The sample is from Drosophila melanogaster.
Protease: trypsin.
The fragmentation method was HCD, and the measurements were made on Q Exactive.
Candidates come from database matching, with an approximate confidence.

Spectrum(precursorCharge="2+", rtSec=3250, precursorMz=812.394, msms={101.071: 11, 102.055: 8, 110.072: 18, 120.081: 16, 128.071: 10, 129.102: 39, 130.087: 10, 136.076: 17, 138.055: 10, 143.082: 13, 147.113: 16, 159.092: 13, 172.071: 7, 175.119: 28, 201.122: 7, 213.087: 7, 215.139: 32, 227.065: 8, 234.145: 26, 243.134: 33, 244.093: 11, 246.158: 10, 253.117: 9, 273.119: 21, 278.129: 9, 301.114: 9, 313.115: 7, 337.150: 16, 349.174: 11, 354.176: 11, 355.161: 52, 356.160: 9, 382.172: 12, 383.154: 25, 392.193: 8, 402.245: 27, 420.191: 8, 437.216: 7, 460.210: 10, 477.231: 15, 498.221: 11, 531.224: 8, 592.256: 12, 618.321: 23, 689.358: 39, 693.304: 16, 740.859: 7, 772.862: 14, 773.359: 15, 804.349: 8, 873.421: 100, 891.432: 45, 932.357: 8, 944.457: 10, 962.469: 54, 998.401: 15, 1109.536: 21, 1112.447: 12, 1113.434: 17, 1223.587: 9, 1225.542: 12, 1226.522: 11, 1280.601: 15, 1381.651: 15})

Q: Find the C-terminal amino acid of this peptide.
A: Arginine [R].

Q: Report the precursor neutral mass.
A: With 1.00728 as the proton mass, (m/z − 1.00728) × 2 = 1622.773 Da.

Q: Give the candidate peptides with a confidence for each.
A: {"LETGNFAW[Oxidation]ASEGVAR": "90%"}

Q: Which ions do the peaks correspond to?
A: immonium E at 102.06; immonium F at 120.08; immonium W at 159.09; int. GN at 172.07; y1+ at 175.12; a2+ at 215.14; b2+ at 243.13; y2+ at 246.16; int. TGN at 273.12; y4+ at 402.25; int. TGNF at 420.19; y8-H2O++ at 437.22; b5-NH3+ at 498.22; y6+ at 618.32; y7+ at 689.36; y8-H2O+ at 873.42; y8+ at 891.43; y9-H2O+ at 944.46; y9+ at 962.47; y10+ at 1109.54; y11+ at 1223.59; y12+ at 1280.60; y13+ at 1381.65

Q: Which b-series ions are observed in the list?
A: b2.

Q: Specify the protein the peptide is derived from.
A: Small ribosomal subunit protein eS8 (RpS8, Q8MLY8), residues 60 to 74.

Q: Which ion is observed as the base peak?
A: Peak m/z 873.421 -> y8-H2O+: the last 8 residues (WASEGVAR), charge 1+ after loss of water.

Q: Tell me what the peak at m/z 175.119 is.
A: m/z 175.119, ion y1+, the last residue (R), charge 1+.